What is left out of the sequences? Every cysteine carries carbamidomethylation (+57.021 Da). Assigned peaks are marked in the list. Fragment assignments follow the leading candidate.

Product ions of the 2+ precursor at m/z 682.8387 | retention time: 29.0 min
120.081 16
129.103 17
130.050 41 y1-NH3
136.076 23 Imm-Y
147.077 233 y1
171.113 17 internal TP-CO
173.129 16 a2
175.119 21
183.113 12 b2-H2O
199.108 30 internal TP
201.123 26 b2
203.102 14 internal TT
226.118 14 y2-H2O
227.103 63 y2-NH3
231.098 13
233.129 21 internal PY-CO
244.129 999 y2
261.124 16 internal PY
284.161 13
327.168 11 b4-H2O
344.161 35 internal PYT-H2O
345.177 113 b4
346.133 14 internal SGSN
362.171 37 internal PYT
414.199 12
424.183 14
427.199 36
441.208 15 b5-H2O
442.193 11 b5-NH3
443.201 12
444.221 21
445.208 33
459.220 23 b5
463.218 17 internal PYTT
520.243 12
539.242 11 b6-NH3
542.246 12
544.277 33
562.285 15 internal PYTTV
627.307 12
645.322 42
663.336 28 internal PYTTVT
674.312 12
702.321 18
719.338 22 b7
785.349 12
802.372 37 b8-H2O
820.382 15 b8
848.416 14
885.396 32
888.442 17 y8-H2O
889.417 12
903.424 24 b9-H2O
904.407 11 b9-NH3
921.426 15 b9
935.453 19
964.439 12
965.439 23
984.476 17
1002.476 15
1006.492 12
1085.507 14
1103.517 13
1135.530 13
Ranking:
* LSGSNPYTTVTPQ - 0.99
Modifications: none
Elemental formula: C59H93N15O22
Intensity explained: 78%
Cleavages seen: 8 of 12
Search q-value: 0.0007
From protein: Alpha-actinin-4 (ACTN4, O43707)
Protein's organism: Homo sapiens
Precursor neutral mass: 1363.663 Da

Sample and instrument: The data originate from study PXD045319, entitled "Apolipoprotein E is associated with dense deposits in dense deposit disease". The specimen is from Homo sapiens. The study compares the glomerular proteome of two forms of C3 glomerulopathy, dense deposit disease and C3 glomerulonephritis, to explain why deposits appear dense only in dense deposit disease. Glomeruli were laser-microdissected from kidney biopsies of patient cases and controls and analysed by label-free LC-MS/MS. Sample conditions: material: laser-microdissected glomeruli (FFPE kidney biopsy). Proteolysis: trypsin.